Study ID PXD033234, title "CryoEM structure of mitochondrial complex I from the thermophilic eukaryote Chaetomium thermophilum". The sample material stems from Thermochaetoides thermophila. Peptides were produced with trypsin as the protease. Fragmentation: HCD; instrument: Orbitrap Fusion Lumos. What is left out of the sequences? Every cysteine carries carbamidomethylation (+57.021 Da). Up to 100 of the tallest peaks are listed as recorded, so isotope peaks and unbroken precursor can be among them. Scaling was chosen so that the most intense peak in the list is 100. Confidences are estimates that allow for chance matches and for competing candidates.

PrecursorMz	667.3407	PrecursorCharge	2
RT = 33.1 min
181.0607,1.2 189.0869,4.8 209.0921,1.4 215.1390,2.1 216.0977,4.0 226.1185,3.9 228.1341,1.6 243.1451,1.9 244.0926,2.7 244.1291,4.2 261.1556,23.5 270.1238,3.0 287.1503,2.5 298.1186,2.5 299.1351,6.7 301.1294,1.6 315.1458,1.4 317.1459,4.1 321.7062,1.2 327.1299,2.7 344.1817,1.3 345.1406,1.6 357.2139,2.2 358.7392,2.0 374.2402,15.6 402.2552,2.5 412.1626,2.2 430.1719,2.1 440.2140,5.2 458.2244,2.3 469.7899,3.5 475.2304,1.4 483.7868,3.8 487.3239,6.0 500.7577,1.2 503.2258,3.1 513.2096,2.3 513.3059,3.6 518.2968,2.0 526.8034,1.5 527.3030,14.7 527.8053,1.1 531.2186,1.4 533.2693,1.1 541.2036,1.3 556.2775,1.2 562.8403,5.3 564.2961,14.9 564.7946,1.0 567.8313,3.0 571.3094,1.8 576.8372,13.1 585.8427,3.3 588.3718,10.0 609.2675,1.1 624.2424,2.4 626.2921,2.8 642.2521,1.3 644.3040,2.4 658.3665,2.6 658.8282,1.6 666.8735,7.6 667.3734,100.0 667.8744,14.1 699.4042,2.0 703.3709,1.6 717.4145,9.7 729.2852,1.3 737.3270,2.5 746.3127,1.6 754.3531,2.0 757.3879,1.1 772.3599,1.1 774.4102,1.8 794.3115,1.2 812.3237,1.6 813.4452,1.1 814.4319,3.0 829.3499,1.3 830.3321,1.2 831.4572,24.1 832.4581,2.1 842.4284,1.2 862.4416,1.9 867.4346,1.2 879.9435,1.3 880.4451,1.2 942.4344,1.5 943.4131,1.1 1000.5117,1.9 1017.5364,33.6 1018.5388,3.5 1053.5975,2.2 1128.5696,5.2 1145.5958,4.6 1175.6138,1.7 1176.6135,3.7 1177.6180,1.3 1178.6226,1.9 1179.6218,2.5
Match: TSQWNETIINK (confidence 0.99)
Modified residues: none
Formula: C58H92N16O20
Monoisotopic mass: 1332.6674 Da
Precursor error: -0.4 ppm
Share of listed intensity explained: 48%
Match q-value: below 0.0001
Protein: Putative dynein light chain protein (CTHT_0045940, G0S9H8)
Protein positions: 37-47
Neutral mass: 1332.667 Da
Order taken from the database: T1-S2, N10-K11
Explained peaks: 189.0869: b2 | 215.1390: int(TI) | 216.0977: int(SQ) | 228.1341: int(IN) | 243.1451: y2-H2O | 244.0926: int(NE) | 244.1291: y2-NH3 | 261.1556: y2 | 287.1503: int(QW-CO) | 299.1351: b3-H2O | 301.1294: int(WN) | 315.1458: int(QW) | 317.1459: b3 | 327.1299: int(NET-H2O) | 344.1817: int(ETI) | 345.1406: int(NET) | 357.2139: y3-NH3 | 374.2402: y3 | 412.1626: int(WNE-H2O) | 430.1719: int(WNE) | 458.2244: int(NETI) | 475.2304: a4 | 487.3239: y4 | 500.7577: y8-NH3 2+ | 503.2258: b4 | 531.2186: int(WNET) | 564.2961: y9-H2O 2+ | 564.7946: y9-H2O 2+ iso1 | 588.3718: y5 | 658.8282: precursor-NH3 2+ | 699.4042: y6-H2O | 717.4145: y6 | 729.2852: b6-NH3 | 746.3127: b6 | 813.4452: y7-H2O | 814.4319: y7-NH3 | 829.3499: b7-H2O | 830.3321: b7-NH3 | 831.4572: y7 | 832.4581: y7 iso1 | 942.4344: b8-H2O | 943.4131: b8-NH3 | 1000.5117: y8-NH3 | 1017.5364: y8 | 1018.5388: y8 iso1 | 1128.5696: y9-NH3 | 1145.5958: y9